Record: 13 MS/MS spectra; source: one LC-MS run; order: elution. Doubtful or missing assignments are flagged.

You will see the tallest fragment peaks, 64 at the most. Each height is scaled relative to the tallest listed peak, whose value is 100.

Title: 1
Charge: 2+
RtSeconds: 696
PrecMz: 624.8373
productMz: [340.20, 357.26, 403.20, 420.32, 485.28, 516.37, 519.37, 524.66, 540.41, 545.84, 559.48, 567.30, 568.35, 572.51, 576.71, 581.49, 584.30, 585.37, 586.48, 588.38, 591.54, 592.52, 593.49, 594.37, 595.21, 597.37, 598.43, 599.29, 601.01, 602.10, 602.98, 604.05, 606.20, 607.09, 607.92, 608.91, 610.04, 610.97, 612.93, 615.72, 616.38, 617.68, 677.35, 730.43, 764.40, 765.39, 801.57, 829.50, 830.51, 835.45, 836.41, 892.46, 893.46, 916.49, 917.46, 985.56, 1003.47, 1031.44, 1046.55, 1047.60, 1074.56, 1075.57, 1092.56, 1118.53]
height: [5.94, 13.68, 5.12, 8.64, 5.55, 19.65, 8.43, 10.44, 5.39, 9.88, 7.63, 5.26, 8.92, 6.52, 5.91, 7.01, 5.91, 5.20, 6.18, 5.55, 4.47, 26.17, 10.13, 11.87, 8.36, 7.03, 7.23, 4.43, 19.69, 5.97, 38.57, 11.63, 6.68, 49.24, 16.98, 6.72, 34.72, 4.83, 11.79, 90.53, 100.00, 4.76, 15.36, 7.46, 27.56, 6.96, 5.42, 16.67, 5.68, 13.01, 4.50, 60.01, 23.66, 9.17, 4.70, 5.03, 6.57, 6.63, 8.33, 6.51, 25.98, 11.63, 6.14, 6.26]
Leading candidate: LSRGASGTVSSAR
Posterior probability: 99%
Competing matches: nothing close
Precursor error: +1.5 ppm
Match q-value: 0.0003
Neutral mass: 1247.660 Da
Peak identities:
b3-NH3: 340.20
b3: 357.26
y4-NH3: 403.20
y4: 420.32
b5: 485.28
y5: 519.37
y12^2: 568.35
p-H2O^2: 615.72
y7: 677.35
b8: 730.43
y8: 764.40
y8 iso1: 765.39
b9: 829.50
b9 iso1: 830.51
y9: 835.45
y9 iso1: 836.41
y10: 892.46
y10 iso1: 893.46
b10: 916.49
b10 iso1: 917.46
b11-H2O: 985.56
b11: 1003.47
y11-NH3: 1031.44
a12: 1046.55
b12: 1074.56
b12 iso1: 1075.57
y12-NH3: 1118.53

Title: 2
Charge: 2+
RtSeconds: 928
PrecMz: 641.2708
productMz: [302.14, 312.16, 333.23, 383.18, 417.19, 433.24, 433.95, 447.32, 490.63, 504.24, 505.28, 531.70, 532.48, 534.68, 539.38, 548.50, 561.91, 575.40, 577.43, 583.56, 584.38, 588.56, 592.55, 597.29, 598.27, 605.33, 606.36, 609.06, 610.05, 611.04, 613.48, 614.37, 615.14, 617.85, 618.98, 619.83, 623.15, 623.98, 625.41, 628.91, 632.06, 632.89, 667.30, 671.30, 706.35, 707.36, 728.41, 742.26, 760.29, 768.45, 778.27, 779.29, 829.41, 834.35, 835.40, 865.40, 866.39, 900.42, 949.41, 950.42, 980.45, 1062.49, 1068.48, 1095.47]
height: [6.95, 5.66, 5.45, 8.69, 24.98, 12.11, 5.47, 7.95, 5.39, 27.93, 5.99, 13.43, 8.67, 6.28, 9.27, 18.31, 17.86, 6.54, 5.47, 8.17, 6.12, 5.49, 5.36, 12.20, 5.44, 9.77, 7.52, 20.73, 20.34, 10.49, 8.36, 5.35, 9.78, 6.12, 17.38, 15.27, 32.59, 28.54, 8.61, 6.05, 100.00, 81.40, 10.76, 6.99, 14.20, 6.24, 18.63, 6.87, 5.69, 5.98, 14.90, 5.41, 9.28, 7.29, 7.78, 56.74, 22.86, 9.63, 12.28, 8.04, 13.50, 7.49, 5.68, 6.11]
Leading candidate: DADDPTYGNSAR
Posterior probability: 99%
Competing matches: nothing close
Precursor error: +0.1 ppm
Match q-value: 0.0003
Neutral mass: 1280.527 Da
Peak identities:
b3: 302.14
y3: 333.23
b4: 417.19
y8^2: 433.24
y4: 447.32
y5: 504.24
y5 iso1: 505.28
y10-H2O^2: 539.38
y10^2: 548.50
b6-H2O: 597.29
b6-H2O iso1: 598.27
b6: 615.14
p-H2O^2: 632.06
y6: 667.30
b7-H2O: 760.29
y7: 768.45
b7: 778.27
b7 iso1: 779.29
b8: 835.40
y8: 865.40
y8 iso1: 866.39
b9: 949.41
b9 iso1: 950.42
y9: 980.45
y10: 1095.47

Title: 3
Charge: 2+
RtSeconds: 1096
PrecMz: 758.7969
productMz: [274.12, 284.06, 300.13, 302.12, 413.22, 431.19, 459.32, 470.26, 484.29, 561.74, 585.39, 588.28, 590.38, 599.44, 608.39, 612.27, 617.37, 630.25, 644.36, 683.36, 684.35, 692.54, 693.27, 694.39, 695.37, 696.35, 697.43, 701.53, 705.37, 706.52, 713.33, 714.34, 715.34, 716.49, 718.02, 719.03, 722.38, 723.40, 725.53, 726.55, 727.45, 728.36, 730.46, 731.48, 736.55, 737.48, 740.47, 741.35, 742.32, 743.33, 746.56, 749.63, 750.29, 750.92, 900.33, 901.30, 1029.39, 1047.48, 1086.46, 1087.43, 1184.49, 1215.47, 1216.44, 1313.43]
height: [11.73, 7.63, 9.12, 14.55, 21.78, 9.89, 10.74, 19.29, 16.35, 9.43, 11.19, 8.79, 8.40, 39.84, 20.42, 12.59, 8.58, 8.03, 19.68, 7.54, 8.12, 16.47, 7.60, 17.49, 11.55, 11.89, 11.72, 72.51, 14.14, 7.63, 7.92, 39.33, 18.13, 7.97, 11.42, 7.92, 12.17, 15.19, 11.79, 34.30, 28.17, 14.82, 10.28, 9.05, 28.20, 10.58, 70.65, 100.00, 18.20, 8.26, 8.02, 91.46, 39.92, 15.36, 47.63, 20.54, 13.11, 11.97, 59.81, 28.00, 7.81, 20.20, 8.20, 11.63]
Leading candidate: DWEGEGEEDHEGK
Posterior probability: 99%
Competing matches: nothing close
Precursor error: +2.8 ppm
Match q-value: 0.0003
Neutral mass: 1515.579 Da
Peak identities:
a2: 274.12
b2-H2O: 284.06
b2: 302.12
b3-H2O or y7-H2O^2: 413.22
b3: 431.19
y4: 470.26
y5: 585.39
y11-H2O^2: 599.44
y11^2: 608.39
b5: 617.37
y6-H2O: 696.35
y12^2: 701.53
y6: 714.34
y6 iso1: 715.34
p-H2O^2: 749.63
y8: 900.33
y8 iso1: 901.30
y9 or b9-H2O: 1029.39
b9: 1047.48
y10: 1086.46
y10 iso1: 1087.43
b10: 1184.49
y11: 1215.47
y11 iso1: 1216.44
b11: 1313.43

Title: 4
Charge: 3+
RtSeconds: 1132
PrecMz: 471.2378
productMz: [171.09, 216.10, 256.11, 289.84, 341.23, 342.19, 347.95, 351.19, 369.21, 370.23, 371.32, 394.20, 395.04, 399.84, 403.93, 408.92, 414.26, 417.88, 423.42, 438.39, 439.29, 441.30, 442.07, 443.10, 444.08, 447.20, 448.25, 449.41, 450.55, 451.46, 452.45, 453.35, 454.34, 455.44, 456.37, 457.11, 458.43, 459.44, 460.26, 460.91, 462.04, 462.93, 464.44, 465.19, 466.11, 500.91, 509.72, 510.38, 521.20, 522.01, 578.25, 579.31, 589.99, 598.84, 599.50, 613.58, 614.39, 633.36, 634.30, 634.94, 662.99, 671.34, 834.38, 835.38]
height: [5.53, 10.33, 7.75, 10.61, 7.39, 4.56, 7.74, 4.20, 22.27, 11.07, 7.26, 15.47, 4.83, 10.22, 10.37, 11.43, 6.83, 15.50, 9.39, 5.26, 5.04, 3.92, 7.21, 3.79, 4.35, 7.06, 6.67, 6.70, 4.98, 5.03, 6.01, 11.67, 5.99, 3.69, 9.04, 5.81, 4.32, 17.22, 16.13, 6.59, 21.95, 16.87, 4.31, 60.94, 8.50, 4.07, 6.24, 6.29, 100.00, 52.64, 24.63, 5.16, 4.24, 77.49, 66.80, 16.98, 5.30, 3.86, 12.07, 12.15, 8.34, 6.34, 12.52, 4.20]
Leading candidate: SGAPRTTYLASC[Carbamidomethyl]K
Posterior probability: 99%
Competing matches: nothing close
Precursor error: -0.7 ppm
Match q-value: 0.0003
Neutral mass: 1410.692 Da
Peak identities:
b3: 216.10
y5^2: 289.84
y3: 394.20
y3 iso1: 395.04
y10^3: 399.84
b8-H2O^2: 408.92
b8^2: 417.88
y11^3: 423.42
y4-H2O: 447.20
y4: 465.19
y4 iso1: 466.11
b10^2: 509.72
y5: 578.25
y5 iso1: 579.31
y10^2: 598.84
b12^2: 633.36
y11^2: 634.30
y12^2: 662.99
b7: 671.34
b8: 834.38
b8 iso1: 835.38

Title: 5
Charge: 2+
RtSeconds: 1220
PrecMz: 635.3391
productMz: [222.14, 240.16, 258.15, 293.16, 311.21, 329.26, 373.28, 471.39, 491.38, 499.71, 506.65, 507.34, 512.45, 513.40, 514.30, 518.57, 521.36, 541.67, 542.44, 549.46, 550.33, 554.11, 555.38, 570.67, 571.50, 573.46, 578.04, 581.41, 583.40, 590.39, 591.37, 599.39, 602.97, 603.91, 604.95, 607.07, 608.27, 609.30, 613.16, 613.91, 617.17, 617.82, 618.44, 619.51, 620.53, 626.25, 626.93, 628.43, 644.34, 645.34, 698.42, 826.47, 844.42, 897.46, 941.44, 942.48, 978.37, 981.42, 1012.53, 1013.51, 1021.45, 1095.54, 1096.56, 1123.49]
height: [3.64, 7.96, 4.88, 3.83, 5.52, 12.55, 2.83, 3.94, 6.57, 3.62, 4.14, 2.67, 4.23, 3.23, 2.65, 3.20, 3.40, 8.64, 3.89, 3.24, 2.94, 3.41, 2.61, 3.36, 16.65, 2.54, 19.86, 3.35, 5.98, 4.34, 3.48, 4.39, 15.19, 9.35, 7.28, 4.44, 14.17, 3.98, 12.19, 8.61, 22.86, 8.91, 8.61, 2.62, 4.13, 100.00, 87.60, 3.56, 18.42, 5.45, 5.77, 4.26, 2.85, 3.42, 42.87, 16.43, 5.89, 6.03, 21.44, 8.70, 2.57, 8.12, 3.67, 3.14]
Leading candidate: EKAPSLPSSPEK
Posterior probability: 99%
Competing matches: nothing close
Precursor error: +1.9 ppm
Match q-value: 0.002
Neutral mass: 1268.664 Da
Peak identities:
b2-H2O: 240.16
b3-H2O: 311.21
b3: 329.26
y3: 373.28
y9^2: 471.39
b6-H2O: 608.27
y6: 644.34
y6 iso1: 645.34
y8-H2O: 826.47
y8: 844.42
b9: 897.46
y9: 941.44
y9 iso1: 942.48
y10: 1012.53
y10 iso1: 1013.51
a11: 1095.54

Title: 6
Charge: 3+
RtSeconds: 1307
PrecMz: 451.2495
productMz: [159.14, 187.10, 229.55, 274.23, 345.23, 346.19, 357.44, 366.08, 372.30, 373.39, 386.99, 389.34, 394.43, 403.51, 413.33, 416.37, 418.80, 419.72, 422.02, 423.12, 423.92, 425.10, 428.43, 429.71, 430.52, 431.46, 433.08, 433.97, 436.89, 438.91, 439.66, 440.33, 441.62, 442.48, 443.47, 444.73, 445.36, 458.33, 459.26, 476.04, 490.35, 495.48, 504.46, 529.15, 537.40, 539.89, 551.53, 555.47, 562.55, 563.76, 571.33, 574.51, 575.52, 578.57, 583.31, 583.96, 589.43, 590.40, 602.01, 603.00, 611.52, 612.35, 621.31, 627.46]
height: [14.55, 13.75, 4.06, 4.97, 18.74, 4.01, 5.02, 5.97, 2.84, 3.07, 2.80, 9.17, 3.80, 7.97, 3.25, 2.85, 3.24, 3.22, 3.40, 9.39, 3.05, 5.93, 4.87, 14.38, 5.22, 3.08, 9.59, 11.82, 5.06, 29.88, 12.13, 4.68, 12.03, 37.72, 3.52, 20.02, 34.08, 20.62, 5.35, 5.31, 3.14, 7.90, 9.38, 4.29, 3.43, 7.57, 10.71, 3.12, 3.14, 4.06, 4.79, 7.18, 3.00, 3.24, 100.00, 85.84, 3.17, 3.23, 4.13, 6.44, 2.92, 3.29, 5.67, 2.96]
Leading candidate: SVSQNKSYLAVR
Posterior probability: 99%
Competing matches: nothing close
Precursor error: +0.8 ppm
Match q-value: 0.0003
Neutral mass: 1350.727 Da
Peak identities:
a2: 159.14
b2: 187.10
y3: 345.23
y10^3: 389.34
b8-H2O^2: 438.91
p-H2O^3: 445.36
y4: 458.33
y4 iso1: 459.26
b9^2: 504.46
y10^2: 583.31
y5: 621.31

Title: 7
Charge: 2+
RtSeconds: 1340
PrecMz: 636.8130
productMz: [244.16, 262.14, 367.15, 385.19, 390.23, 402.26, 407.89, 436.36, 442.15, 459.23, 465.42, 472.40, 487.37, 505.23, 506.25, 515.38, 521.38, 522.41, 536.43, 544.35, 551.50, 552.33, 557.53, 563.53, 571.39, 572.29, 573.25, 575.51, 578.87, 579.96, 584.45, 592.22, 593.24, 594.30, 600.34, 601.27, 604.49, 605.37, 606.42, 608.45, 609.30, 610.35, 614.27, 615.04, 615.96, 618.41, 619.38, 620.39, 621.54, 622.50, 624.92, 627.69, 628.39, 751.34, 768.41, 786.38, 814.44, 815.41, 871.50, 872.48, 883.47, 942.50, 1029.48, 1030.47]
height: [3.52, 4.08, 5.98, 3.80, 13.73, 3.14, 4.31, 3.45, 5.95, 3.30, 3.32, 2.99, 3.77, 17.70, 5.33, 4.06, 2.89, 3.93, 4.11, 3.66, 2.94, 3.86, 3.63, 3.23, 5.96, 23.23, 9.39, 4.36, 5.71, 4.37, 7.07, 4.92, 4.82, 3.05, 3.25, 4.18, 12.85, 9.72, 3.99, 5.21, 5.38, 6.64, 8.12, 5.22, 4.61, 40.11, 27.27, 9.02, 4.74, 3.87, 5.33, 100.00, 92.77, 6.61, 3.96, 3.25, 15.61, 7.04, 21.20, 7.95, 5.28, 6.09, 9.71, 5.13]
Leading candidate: QDSAGPVLDGARS
Posterior probability: 99%
Competing matches: nothing close
Precursor error: +0.7 ppm
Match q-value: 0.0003
Neutral mass: 1271.611 Da
Peak identities:
y2: 262.14
b4-NH3: 385.19
y4: 390.23
b4: 402.26
b5-NH3: 442.15
b5: 459.23
y5: 505.23
y5 iso1: 506.25
y6-H2O: 600.34
y6-NH3: 601.27
y6: 618.41
p-H2O^2: 627.69
b8-NH3: 751.34
b8: 768.41
y8: 814.44
y8 iso1: 815.41
y9: 871.50
y9 iso1: 872.48
b9: 883.47
y10: 942.50
y11: 1029.48
y11 iso1: 1030.47

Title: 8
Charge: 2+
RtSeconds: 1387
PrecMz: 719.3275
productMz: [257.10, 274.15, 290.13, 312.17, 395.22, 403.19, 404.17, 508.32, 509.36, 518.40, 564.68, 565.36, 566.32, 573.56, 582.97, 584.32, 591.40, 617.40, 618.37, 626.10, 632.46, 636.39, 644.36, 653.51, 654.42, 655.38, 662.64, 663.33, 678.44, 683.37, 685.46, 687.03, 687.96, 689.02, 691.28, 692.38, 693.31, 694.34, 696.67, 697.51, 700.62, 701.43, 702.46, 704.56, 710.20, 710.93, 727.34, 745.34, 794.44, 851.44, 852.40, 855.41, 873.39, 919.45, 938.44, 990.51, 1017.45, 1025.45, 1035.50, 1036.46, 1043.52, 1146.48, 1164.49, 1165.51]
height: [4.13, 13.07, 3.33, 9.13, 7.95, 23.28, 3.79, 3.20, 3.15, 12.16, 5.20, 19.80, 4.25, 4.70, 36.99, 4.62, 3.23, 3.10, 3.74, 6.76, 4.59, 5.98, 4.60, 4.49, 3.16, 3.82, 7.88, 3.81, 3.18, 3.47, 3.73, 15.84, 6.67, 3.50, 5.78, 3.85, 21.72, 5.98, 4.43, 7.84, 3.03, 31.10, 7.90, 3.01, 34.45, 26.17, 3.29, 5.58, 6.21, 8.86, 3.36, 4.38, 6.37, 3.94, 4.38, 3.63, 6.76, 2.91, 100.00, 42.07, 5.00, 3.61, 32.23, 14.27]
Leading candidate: LC[Carbamidomethyl]EPSGTGAGIM[Dioxidation]GR
Posterior probability: 85%
Competing matches: nothing close
Precursor error: +1.1 ppm
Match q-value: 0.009
Neutral mass: 1436.640 Da
Peak identities:
b2: 274.15
y3: 395.22
b3: 403.19
b3 iso1: 404.17
y4: 508.32
y11^2: 518.40
y5: 565.36
y5 iso1: 566.32
y12^2: 582.97
y6-H2O: 618.37
y6: 636.39
b6: 644.36
y7: 693.31
y7 iso1: 694.34
p-H2O^2: 710.20
b7-H2O: 727.34
b7: 745.34
y8: 794.44
y9: 851.44
y9 iso1: 852.40
b9-H2O: 855.41
b9: 873.39
y10: 938.44
y11-H2O: 1017.45
b11-H2O: 1025.45
y11: 1035.50
y11 iso1: 1036.46
b11: 1043.52
y12-H2O: 1146.48
y12: 1164.49
y12 iso1: 1165.51

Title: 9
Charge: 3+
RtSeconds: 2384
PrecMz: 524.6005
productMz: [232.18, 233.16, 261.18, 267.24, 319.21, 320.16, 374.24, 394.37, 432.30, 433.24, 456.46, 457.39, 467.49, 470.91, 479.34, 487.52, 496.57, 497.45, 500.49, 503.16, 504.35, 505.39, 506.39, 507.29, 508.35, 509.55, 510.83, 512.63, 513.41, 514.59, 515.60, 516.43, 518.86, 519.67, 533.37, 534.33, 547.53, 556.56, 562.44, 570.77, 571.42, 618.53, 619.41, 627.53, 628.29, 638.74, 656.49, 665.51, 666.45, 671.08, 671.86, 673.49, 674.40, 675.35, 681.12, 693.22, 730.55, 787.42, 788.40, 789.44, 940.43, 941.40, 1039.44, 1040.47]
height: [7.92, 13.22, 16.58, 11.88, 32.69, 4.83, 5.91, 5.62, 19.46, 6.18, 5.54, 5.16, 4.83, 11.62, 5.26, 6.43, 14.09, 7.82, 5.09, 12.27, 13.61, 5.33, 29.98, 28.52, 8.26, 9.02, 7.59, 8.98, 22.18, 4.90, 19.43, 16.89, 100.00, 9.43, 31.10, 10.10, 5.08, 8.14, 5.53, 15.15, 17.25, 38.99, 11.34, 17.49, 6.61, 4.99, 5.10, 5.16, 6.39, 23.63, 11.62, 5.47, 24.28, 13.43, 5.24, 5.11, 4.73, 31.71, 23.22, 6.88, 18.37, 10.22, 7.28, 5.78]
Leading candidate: EGE[Dehydrated]YGKFFVTISGR
Posterior probability: 50%
Competing matches: E[Dehydrated]GEYGKFFVTISGR (30%)
Neutral mass: 1570.780 Da
Peak identities (best match):
y2: 232.18
y5^2: 267.24
y3: 319.21
y4: 432.30
y4 iso1: 433.24
b8^2: 470.91
p-H2O^3: 518.86
y5: 533.37
y5 iso1: 534.33
y10^2: 556.56
b10^2: 570.77
b11-H2O^2: 618.53
b11^2: 627.53
b12^2: 671.08
b8: 940.43
b8 iso1: 941.40
b9: 1039.44
b9 iso1: 1040.47

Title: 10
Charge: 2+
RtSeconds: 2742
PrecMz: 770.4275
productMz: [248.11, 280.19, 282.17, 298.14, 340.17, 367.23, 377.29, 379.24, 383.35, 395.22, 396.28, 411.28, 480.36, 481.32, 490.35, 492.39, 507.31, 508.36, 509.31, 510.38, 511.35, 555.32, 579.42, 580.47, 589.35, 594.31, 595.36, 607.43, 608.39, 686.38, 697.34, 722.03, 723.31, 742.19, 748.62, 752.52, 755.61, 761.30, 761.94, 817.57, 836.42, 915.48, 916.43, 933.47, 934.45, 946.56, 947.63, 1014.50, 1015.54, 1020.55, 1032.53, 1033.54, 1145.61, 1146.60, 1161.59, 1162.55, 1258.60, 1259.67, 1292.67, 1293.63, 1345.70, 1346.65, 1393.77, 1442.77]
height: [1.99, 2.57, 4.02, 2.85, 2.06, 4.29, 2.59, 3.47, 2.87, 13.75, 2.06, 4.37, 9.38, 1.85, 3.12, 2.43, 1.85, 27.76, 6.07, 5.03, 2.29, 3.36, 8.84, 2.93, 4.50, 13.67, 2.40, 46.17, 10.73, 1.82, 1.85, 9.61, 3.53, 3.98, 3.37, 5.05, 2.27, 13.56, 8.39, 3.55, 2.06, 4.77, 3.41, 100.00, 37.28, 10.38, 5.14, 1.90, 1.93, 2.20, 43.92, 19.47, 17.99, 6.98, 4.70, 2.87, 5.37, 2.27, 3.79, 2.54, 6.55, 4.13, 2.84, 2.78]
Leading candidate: PPSLIVPLESQMTK
Posterior probability: 99%
Competing matches: nothing close
Precursor error: +1.7 ppm
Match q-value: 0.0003
Neutral mass: 1538.840 Da
Peak identities:
y2: 248.11
b3: 282.17
a4: 367.23
b4-H2O: 377.29
y3: 379.24
b4: 395.22
b4 iso1: 396.28
a5: 480.36
y4: 507.31
b5: 508.36
b5 iso1: 509.31
a6: 579.42
b6-H2O: 589.35
y5: 594.31
y5 iso1: 595.36
b6: 607.43
b6 iso1: 608.39
b7-H2O: 686.38
y13^2: 722.03
y6: 723.31
p-H2O^2: 761.30
b8: 817.57
y7: 836.42
y8-H2O: 915.48
y8: 933.47
y8 iso1: 934.45
b9: 946.56
b9 iso1: 947.63
y9-H2O: 1014.50
y9: 1032.53
y10: 1145.61
y10 iso1: 1146.60
b11: 1161.59
b11 iso1: 1162.55
y11: 1258.60
y11 iso1: 1259.67
b12: 1292.67
b12 iso1: 1293.63
y12: 1345.70
y12 iso1: 1346.65
b13: 1393.77
y13: 1442.77

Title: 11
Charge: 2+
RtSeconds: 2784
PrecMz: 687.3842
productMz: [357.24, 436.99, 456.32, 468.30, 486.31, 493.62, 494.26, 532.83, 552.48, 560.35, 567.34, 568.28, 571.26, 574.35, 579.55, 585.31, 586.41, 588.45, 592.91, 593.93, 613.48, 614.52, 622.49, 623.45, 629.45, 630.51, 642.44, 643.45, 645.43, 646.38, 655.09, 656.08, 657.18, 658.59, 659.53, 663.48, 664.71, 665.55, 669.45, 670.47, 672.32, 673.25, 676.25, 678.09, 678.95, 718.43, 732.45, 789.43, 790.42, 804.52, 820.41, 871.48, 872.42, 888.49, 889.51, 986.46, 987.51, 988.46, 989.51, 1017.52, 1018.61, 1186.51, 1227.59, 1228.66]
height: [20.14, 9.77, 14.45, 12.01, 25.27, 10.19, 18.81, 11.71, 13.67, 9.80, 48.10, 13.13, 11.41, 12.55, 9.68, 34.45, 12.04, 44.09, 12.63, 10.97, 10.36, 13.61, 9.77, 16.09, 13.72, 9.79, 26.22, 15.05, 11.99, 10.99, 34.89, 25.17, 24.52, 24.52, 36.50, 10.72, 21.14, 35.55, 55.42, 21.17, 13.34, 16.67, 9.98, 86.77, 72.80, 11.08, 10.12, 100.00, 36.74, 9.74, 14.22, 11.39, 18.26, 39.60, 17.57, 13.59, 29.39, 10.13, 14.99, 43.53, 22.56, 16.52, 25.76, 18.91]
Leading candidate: VVWTVFREPIQ
Posterior probability: 99%
Competing matches: nothing close
Precursor error: +2.6 ppm
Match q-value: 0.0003
Neutral mass: 1372.754 Da
Peak identities:
y3 or a3: 357.24
b4-H2O: 468.30
b4 or y4: 486.31
b5-H2O: 567.34
b5-H2O iso1: 568.28
b5: 585.31
b5 iso1: 586.41
y9^2: 588.45
y5: 642.44
p-H2O^2: 678.09
b6: 732.45
y6: 789.43
y6 iso1: 790.42
b7-NH3 or y7-NH3: 871.48
y7: 888.49
y7 iso1: 889.51
y8: 989.51
b8: 1017.52
b8 iso1: 1018.61
b10: 1227.59
b10 iso1: 1228.66

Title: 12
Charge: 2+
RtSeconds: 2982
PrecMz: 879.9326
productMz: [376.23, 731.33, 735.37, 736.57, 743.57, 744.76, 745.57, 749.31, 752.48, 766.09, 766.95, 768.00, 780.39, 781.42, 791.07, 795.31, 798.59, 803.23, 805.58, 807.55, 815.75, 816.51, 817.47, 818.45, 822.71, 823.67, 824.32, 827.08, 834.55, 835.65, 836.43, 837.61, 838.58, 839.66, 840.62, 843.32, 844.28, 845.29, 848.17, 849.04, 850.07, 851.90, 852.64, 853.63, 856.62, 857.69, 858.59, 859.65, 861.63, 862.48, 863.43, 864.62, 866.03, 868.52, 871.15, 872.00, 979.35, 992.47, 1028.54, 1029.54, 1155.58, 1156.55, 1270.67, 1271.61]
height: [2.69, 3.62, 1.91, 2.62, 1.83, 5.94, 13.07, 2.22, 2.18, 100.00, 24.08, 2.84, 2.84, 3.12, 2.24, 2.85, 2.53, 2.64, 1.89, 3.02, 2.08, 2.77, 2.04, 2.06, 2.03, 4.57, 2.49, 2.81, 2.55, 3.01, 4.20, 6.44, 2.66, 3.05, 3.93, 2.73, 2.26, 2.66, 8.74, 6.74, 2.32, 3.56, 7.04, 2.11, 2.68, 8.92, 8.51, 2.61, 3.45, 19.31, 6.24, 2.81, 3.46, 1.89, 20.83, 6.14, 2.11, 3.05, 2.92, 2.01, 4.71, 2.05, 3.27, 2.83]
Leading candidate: LDPYDYEM[Dioxidation]IEVVLK
Posterior probability: 35%
Competing matches: nothing close
Neutral mass: 1757.851 Da
Peak identities:
b6-H2O: 749.31
y12^2: 766.09
p-H2O^2: 871.15
y8: 992.47
y9: 1155.58
y9 iso1: 1156.55
y10: 1270.67
y10 iso1: 1271.61

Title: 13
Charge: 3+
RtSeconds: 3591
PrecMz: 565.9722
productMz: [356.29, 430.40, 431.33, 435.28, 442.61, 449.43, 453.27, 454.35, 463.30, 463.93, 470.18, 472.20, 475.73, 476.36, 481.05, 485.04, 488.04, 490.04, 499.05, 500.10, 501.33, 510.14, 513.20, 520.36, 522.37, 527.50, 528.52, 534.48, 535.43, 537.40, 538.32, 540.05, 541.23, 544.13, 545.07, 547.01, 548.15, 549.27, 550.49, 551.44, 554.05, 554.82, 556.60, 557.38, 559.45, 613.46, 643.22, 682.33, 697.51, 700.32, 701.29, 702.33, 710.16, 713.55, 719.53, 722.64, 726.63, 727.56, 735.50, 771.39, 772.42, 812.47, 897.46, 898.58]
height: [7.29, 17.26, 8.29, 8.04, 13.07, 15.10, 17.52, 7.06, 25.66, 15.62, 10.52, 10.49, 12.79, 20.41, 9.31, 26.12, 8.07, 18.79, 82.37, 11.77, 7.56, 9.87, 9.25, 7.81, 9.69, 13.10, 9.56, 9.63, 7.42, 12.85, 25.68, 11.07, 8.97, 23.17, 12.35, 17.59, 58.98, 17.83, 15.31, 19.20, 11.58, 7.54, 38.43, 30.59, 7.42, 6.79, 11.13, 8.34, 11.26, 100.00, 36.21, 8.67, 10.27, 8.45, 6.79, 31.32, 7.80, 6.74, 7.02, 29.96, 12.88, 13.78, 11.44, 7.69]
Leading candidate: no reliable match
Neutral mass: 1694.895 Da

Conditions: Conditions of this sample: run type: standard; material: synthetic tryptic peptide pool. How were the spectra acquired? On Orbitrap Fusion ETD, using CID. Fragment m/z values are accurate only to about 0.5. Sample: chemically synthesised peptides.